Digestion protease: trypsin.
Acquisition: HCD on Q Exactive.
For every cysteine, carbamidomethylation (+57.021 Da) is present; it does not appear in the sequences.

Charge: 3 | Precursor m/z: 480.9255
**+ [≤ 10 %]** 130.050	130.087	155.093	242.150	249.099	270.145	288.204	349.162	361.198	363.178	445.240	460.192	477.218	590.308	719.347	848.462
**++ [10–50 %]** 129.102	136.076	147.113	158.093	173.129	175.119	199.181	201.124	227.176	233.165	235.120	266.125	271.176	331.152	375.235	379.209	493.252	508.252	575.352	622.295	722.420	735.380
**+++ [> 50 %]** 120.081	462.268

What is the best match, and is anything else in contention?
NPHQLEFISSIR (99%)

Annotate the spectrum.
m/z 175.119: y1 +R
m/z 288.204: y2 +I
m/z 375.235: y3 +S
m/z 462.268: y4 +S
m/z 575.352: y5 +I
m/z 722.420: y6 +F
m/z 349.162: b3 +NPH
m/z 477.218: b4 +Q
m/z 590.308: b5 +L
m/z 719.347: b6 +E
m/z 158.093: y1-NH3
m/z 271.176: y2-NH3
m/z 445.240: y4-NH3
m/z 331.152: b3-H2O
m/z 460.192: b4-NH3
m/z 173.129: internal-IS-CO
m/z 201.124: internal-IS
m/z 235.120: internal-PH
m/z 242.150: internal-QL
m/z 266.125: internal-HQ
m/z 363.178: internal-PHQ
m/z 379.209: internal-HQL
m/z 508.252: internal-HQLE
m/z 120.081: immonium F

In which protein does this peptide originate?
PhoH-like protein (TDE_1240, Q73NB5), residues 99 to 110.

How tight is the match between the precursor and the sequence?
Against the calculated m/z of 480.9246, the error is +1.8 ppm.

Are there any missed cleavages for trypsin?
Zero.